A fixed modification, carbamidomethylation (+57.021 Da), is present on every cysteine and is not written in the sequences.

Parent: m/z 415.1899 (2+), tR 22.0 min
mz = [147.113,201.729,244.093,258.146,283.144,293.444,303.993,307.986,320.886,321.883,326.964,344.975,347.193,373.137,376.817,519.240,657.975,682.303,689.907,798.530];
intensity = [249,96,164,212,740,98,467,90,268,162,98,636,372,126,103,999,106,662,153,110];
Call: FYGDAEK
Estimated confidence: 95%
Mods: none; Formula: C38H52N8O13; Calculated mass: 828.3654 Da; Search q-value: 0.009; Neutral mass: 828.365 Da
Ions assigned:
519.240	y5
283.144	a2
682.303	y6
347.193	y3
147.113	y1
258.146	y2-H2O
244.093	int(GDA)
373.137	int(GDAE)

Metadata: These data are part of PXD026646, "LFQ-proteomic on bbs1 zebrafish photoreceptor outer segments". Source organism: Danio rerio. The digesting enzyme was trypsin. Fragmentation by HCD; spectra measured on Q Exactive HF.